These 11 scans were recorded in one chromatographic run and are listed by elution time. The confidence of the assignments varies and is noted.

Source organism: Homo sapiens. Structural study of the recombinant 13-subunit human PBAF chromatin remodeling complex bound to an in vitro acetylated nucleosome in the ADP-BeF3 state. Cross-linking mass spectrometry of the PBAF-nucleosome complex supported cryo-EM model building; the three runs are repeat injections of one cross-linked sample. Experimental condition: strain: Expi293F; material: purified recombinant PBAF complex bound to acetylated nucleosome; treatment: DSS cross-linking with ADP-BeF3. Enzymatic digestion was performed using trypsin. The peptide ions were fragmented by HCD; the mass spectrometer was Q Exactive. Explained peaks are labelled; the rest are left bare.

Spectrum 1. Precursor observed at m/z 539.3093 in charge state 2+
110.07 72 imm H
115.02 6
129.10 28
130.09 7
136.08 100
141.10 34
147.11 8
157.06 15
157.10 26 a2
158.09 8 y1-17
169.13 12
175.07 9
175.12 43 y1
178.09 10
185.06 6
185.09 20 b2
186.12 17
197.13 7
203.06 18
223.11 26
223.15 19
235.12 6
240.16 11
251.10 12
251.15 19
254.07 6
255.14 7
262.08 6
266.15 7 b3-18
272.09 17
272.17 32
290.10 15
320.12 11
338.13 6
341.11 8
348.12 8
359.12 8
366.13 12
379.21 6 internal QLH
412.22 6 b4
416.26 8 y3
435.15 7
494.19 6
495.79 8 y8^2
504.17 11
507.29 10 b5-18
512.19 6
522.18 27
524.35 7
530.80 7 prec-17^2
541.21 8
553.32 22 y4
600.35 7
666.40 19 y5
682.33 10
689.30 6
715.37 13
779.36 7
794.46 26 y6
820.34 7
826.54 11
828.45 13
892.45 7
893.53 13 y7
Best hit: SPVQLHQLR (99%)
Calculated monoisotopic mass: 1076.6091 Da
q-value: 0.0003
Protein's organism: Homo sapiens

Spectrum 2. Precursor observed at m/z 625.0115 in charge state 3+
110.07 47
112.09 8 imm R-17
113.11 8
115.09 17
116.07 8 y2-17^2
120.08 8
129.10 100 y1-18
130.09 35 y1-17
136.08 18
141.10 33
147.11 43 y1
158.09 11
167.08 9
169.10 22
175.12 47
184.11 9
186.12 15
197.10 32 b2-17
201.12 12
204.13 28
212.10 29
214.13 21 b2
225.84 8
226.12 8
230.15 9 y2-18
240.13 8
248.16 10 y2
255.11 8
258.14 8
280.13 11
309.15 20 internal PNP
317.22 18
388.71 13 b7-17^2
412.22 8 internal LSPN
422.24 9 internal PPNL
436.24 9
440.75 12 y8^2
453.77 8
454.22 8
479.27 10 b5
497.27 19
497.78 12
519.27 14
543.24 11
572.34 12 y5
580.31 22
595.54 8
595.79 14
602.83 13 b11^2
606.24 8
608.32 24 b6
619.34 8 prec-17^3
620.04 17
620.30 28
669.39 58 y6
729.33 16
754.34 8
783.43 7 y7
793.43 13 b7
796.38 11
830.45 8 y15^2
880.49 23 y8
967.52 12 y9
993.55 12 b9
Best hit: GRPPAEK(+57.02)LSPNPPNLTK (90%)
Calculated monoisotopic mass: 1872.0217 Da
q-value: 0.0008
Protein's organism: Homo sapiens

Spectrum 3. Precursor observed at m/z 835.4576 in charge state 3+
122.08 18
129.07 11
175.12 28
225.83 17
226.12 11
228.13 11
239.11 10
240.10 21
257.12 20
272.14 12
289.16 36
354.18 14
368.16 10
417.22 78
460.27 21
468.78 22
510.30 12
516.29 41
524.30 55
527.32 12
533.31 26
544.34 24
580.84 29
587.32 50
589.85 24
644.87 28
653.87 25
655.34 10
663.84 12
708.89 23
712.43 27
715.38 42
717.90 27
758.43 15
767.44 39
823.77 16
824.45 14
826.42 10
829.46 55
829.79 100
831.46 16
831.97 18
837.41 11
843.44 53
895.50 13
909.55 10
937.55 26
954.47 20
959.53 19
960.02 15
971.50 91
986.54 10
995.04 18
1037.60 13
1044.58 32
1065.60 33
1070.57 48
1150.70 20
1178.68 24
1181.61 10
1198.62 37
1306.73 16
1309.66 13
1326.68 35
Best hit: no reliable match

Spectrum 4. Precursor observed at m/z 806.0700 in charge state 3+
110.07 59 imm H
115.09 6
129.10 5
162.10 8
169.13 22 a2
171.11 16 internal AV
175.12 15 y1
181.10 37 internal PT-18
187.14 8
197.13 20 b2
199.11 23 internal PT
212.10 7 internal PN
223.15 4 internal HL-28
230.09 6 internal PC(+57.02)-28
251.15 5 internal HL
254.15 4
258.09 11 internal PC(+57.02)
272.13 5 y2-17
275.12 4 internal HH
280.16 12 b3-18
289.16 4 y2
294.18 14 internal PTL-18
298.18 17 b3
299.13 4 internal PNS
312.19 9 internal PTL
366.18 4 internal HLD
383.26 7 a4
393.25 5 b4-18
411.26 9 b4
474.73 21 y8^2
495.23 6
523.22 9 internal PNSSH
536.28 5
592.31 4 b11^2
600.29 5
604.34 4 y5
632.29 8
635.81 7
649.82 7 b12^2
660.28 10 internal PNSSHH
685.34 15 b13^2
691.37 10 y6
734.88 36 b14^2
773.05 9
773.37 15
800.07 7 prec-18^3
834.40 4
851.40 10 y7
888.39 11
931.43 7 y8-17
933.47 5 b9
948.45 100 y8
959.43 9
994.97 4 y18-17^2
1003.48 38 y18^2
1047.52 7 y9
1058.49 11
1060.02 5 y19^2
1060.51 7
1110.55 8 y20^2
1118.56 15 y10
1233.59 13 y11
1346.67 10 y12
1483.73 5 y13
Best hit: VPTLPNSSHHLDAVPC(+57.02)STTINR (99%)
Calculated monoisotopic mass: 2415.1965 Da
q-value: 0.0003
Protein's organism: Homo sapiens

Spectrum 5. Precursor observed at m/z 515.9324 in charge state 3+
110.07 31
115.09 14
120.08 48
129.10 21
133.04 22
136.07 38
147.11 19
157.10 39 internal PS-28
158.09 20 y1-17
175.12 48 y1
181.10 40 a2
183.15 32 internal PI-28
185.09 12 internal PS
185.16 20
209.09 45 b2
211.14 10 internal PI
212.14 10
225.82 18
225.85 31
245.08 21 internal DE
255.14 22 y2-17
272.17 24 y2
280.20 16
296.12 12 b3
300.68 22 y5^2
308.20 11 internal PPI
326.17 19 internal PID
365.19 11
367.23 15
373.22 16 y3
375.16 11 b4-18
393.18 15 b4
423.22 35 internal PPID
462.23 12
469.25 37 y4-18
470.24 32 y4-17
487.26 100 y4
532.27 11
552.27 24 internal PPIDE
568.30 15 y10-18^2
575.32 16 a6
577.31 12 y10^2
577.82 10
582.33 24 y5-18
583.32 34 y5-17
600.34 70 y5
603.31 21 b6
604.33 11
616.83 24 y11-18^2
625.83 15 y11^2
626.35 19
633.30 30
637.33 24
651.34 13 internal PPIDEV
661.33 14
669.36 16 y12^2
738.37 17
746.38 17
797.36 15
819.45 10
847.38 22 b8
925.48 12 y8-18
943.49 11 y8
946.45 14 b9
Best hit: (-18.01)-EPSPPIDEVINTPR (75%) or other (25%)

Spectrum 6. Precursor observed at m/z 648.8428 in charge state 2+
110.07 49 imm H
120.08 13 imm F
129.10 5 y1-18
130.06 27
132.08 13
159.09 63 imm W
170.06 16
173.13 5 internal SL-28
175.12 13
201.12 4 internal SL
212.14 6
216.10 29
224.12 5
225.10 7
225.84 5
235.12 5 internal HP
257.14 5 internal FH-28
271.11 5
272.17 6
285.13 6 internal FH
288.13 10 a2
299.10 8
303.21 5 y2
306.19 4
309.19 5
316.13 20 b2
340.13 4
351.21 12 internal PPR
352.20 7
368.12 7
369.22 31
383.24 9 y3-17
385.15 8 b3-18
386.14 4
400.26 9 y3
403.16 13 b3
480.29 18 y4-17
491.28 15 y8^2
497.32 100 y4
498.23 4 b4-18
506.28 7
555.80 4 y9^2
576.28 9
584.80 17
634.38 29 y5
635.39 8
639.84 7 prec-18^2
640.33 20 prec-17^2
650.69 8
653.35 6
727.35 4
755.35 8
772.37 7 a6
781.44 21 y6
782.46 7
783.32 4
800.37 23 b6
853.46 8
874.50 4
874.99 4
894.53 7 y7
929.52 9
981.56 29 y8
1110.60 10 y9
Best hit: WESLFHPPRK (99%)
Calculated monoisotopic mass: 1295.6775 Da
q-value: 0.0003
Protein's organism: Homo sapiens

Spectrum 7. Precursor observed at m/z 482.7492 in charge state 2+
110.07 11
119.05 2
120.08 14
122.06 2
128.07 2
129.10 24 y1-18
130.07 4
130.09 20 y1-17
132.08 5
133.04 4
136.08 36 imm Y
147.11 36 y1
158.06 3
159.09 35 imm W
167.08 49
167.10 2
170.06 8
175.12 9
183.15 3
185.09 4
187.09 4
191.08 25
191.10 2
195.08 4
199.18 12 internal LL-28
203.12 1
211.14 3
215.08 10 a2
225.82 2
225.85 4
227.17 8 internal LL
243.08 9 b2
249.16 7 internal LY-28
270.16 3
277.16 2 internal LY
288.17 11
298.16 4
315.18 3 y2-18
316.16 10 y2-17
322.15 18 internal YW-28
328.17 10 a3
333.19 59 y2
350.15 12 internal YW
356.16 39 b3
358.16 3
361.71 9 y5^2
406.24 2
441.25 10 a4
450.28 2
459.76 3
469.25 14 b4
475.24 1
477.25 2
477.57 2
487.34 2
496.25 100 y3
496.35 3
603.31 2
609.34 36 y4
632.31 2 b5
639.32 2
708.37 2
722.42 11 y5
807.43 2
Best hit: (-18.01)-EMLLYWK (75%) or other (25%)

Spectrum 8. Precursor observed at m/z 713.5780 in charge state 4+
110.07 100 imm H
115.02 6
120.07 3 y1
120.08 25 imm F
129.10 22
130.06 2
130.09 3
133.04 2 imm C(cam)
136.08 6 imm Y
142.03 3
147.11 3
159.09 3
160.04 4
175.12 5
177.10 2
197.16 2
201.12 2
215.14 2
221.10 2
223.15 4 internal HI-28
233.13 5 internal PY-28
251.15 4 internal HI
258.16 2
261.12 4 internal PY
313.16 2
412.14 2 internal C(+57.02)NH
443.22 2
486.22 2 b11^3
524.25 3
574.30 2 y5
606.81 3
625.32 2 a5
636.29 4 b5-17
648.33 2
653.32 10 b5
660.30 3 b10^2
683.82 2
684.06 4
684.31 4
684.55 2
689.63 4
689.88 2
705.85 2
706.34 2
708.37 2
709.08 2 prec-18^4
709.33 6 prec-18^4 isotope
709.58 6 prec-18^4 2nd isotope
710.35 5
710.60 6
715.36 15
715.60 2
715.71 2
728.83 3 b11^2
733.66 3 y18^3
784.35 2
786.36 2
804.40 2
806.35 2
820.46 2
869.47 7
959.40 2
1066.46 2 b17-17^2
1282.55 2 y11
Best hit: KIC(+57.02)NHPYMFQHIEESFSEHLGFT (80%) or other (20%)

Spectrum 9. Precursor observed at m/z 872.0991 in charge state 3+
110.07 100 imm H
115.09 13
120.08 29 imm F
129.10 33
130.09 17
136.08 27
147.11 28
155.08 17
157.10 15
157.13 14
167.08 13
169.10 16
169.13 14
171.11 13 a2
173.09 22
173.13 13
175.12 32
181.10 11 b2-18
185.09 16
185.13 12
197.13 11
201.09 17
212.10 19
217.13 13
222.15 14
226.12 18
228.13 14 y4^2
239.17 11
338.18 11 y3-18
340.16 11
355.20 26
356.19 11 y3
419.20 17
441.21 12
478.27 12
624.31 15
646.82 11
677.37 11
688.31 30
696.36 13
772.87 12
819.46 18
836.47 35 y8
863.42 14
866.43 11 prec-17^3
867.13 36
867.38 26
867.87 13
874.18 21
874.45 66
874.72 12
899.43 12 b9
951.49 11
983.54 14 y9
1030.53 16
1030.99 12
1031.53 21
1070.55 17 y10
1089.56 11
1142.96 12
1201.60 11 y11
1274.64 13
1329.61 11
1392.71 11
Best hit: TPVANQSSNLTATQMSFPVQGVHTV (90%)
Calculated monoisotopic mass: 2613.2857 Da
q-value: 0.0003
Protein's organism: Homo sapiens

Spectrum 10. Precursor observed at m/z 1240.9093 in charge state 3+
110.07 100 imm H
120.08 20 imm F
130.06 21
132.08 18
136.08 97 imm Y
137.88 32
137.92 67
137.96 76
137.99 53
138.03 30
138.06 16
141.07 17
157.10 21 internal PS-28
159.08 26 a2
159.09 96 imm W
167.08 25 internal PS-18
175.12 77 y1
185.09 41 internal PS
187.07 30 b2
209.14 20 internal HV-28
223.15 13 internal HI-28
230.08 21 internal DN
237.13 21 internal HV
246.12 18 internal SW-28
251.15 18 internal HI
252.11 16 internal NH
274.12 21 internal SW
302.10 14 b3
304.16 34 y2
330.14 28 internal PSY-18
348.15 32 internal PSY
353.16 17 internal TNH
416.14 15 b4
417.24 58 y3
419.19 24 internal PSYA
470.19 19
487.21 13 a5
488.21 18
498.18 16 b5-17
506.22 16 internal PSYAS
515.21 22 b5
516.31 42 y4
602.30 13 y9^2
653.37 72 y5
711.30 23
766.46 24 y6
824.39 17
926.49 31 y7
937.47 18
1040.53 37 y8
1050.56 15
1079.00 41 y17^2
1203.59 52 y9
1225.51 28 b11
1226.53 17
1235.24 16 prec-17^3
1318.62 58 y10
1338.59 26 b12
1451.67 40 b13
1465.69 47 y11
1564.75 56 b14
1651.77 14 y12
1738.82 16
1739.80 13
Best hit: GEDNVTEQTNHIIIPSYASWFDYNC(+57.02)IHVIER (99%)
Calculated monoisotopic mass: 3719.7315 Da
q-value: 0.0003
Protein's organism: Homo sapiens

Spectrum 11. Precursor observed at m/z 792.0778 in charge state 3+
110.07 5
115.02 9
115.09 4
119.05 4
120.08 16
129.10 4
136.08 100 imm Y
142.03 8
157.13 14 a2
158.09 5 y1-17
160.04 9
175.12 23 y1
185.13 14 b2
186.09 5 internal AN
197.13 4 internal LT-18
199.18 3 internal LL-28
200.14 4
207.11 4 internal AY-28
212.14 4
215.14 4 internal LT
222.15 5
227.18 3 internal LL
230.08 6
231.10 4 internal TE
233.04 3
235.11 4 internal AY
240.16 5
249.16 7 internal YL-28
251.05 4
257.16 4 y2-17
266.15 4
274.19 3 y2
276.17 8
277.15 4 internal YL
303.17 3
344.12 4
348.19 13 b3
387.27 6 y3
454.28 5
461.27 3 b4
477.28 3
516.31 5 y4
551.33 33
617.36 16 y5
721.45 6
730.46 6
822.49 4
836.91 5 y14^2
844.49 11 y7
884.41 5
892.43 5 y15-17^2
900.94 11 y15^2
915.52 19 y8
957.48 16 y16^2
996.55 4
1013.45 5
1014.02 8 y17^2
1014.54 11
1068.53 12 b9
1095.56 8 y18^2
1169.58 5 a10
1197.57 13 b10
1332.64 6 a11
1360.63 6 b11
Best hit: LAYLLQQTDEYVANLTELVR, carrying a sodium ion in place of a proton (+21.982 Da) at an undetermined site (90%)
Protein's organism: Homo sapiens